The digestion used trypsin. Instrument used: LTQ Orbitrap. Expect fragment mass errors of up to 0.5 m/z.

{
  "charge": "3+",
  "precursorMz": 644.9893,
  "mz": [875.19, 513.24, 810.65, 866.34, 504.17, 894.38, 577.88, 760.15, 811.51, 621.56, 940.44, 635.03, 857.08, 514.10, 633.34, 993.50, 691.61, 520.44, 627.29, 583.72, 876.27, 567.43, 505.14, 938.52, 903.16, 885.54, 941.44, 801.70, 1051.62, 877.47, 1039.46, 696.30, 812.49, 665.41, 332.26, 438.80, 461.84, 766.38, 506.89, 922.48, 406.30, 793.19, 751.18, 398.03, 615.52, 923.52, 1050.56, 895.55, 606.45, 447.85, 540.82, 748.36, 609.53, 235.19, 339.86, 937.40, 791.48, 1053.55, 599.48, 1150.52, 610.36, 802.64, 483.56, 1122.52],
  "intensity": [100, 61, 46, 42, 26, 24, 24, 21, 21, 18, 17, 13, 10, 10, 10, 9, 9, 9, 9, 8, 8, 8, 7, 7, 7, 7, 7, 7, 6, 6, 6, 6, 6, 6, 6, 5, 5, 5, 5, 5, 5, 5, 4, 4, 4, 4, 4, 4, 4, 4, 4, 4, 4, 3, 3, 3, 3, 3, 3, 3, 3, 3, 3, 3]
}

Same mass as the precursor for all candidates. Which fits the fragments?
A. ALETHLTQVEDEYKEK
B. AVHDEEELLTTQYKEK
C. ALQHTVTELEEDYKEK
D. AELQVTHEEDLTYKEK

Answer: A
The b and y ions that match come to 18 for A, 7 for B, 12 for C and 7 for D.

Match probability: 0.99
What each peak is:
447.85 b8++
520.44 y8++
567.43 y4
583.72 y14+++
621.56 y15+++
635.03 y10++
665.41 b6
691.61 y11++
696.30 y5
748.36 b7-H2O
760.15 y12++
766.38 b7
810.65 y13++
875.19 y14++
894.38 b8 or b15++
940.44 y7
941.44 y7 iso1
993.50 b9
1039.46 y8
1122.52 b10